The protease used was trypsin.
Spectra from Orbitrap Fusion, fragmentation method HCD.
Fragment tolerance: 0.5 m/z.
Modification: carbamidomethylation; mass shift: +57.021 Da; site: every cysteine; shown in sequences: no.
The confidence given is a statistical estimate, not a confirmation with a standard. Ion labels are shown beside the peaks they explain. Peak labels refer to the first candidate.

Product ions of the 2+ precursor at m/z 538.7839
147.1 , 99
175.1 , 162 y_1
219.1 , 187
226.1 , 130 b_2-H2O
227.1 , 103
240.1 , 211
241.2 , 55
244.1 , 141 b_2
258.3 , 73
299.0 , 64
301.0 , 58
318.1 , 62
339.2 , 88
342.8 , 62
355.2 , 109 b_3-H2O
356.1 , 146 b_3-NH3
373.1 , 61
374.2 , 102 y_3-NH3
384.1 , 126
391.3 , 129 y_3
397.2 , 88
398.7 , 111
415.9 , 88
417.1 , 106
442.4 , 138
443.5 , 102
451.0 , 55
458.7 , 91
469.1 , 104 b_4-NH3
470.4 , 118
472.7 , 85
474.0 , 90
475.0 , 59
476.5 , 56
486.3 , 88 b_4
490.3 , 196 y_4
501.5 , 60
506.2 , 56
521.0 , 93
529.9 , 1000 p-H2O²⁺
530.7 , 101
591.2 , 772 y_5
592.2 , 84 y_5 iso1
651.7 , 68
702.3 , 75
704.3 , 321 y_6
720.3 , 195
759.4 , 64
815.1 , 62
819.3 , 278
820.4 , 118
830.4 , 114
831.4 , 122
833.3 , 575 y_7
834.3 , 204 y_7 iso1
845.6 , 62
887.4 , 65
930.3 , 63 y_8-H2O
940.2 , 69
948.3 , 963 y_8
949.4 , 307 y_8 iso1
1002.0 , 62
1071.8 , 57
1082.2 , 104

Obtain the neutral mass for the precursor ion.
A neutral mass of 1075.553 Da follows from (m/z − 1.00728) × 2.

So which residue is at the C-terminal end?
Arginine [R].

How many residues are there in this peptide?
The peptide has 9 residues.

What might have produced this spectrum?
KDEITVSER
Match probability: 0.99

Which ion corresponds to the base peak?
m/z: 529.9 | Ion: p-H2O²⁺ | Description: the whole peptide after loss of water